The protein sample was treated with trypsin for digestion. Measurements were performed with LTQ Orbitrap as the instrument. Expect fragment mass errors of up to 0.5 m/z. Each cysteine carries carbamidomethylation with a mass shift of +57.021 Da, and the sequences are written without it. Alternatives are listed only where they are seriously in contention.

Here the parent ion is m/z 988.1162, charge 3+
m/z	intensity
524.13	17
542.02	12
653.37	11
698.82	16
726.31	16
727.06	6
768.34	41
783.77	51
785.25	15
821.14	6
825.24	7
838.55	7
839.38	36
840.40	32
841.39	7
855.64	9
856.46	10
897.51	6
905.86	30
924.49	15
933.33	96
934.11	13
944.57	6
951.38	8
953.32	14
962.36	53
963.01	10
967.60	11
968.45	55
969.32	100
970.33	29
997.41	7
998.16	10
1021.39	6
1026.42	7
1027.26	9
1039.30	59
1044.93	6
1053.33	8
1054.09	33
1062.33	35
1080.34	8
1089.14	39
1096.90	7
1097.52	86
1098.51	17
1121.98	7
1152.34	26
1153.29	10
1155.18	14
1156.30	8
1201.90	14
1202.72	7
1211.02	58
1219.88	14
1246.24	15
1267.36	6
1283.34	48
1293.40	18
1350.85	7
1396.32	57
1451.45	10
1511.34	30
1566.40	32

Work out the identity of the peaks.
* 524.13 = y4+
* 653.37 = y5+
* 768.34 = y6+
* 839.38 = y7+
* 968.45 = y8+
* 1039.30 = y9+
* 1152.34 = y10+
* 1451.45 = y13+
* 726.31 = y13++
* 1566.40 = y14+
* 783.77 = y14++
* 933.33 = y16++
* 997.41 = y17++
* 1054.09 = y18++
* 1211.02 = y21++
* 1267.36 = y22++
* 542.02 = b5+
* 785.25 = b7+
* 856.46 = b8+
* 969.32 = b9+
* 1097.52 = b10+
* 1283.34 = b11+
* 698.82 = b12++
* 905.86 = b16++
* 962.36 = b17++
* 998.16 = b18++
* 1062.33 = b19++
* 1219.88 = b22++
* 1293.40 = b23++
* 1350.85 = b24++
* 821.14 = y7-H2O+
* 1021.39 = y9-H2O+
* 924.49 = y16-H2O++
* 1044.93 = y18-H2O++
* 1201.90 = y21-H2O++
* 951.38 = b9-H2O+
* 953.32 = b17-H2O++
* 1053.33 = b19-H2O++
* 1080.34 = b10-NH3+ or y19-H2O++
* 1089.14 = b20-H2O++ or y19++
* 970.33 = b9+ iso1
* 1098.51 = b10+ iso1
* 1153.29 = y10+ iso1

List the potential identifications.
IEDAIDQAIQWLDGNQLAEADEFDDK [almost certain]